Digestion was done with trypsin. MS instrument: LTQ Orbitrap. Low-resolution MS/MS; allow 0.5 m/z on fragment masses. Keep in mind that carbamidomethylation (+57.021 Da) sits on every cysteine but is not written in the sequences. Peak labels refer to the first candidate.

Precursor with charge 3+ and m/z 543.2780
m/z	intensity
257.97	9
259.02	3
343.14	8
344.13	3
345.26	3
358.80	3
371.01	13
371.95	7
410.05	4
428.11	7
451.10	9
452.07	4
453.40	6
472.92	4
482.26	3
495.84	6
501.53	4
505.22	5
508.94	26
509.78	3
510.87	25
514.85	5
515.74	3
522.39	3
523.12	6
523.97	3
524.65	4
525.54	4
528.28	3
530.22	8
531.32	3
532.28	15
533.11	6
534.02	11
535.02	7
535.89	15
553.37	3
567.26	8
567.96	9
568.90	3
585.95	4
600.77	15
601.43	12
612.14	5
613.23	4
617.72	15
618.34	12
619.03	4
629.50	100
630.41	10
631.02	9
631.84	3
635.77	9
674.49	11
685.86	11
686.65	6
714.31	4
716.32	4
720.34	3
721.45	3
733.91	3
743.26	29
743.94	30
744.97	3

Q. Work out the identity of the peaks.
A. 482.26 -> y4, 716.32 -> y6, 451.10 -> y8²⁺, 508.94 -> y9²⁺, 600.77 -> y11²⁺, 629.50 -> y12²⁺, 685.86 -> y13²⁺, 743.26 -> y14²⁺, 257.97 -> b3, 371.01 -> b4, 428.11 -> b5, 612.14 -> b7

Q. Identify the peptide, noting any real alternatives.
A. AADLGLADNAYAHAVR
P(correct): 0.99

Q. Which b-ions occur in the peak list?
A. b3, b4, b5 and b7.

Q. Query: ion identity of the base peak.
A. The peak at m/z 629.50 is the ion y12²⁺, which here means the last 12 residues (GLADNAYAHAVR), charge 2+.

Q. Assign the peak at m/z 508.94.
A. For m/z 508.94, the assignment is y9²⁺: the last 9 residues (DNAYAHAVR), charge 2+.

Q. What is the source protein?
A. Beta-Ala-Xaa dipeptidase (C0Q88_20320, A0A2N4TM57, Ralstonia pickettii), residues 386 to 401 (shared; other genes: 3).